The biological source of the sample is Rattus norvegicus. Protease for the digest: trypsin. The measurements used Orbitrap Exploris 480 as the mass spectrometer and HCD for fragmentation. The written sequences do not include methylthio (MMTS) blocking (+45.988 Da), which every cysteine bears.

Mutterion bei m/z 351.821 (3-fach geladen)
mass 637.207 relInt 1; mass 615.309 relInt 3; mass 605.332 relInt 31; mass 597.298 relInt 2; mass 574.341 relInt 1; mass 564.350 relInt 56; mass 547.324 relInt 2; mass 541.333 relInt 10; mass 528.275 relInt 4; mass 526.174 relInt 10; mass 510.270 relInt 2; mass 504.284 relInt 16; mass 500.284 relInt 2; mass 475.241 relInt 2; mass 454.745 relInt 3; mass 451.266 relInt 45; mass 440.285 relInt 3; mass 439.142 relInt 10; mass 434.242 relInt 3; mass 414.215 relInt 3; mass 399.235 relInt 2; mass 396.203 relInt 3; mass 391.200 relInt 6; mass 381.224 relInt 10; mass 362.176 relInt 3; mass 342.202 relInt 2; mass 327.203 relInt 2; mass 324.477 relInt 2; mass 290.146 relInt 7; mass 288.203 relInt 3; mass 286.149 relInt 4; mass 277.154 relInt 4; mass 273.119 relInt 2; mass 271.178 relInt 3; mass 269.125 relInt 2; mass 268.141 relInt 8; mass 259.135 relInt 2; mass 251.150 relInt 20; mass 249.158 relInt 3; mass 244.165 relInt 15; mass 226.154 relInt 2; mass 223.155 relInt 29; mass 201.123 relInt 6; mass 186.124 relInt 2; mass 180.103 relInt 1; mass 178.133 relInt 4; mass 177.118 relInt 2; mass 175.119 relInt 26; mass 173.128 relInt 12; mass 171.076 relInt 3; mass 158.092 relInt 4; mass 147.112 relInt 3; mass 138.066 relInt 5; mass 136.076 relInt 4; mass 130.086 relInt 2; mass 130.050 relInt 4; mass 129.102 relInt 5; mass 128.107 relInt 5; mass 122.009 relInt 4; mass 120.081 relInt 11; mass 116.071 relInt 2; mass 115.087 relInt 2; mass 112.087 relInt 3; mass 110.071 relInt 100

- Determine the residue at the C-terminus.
  Arginine, symbol R.

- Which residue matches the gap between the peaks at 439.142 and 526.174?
  The gap is 87.032, which matches serine (S), residue mass 87.032.

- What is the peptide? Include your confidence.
  1. ERLESCDR - secure

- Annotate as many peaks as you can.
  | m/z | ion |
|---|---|
| 175.119 | y1 |
| 439.142 | y3 |
| 381.224 | b3-H2O |
| 526.174 | y4 |
| 268.141 | b2-H2O |
| 290.146 | y2 |
| 158.092 | y1-NH3 |
| 528.275 | b4 |
| 286.149 | b2 |
| 112.087 | Imm-R-NH3 |
| 615.309 | b5 |
| 269.125 | b2-NH3 |
| 510.270 | b4-H2O |
| 399.235 | b3 |
| 500.284 | a4 |
| 597.298 | b5-H2O |
| 273.119 | y2-NH3 |
| 637.207 | y5-H2O |